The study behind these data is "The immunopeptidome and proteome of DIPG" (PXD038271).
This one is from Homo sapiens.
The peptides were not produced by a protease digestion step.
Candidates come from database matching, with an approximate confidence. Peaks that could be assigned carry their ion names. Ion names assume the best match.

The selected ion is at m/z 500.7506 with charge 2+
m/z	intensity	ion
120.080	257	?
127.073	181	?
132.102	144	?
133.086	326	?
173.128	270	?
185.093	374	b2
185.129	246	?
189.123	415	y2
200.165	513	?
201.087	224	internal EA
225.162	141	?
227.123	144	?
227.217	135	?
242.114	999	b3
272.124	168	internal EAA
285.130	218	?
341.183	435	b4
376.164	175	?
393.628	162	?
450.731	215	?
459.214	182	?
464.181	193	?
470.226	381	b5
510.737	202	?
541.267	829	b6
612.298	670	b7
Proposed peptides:
1. [Acetyl]-AAGVEAAAEVA 99%
Molecular formula: C42H69N11O17 | Calculated mass: 999.4873 Da | Bond coverage: 7 of 10 | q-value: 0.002 | Precursor neutral mass: 999.487 Da | Stretches of unproven order: A1-A2, A8-E9, V10-A11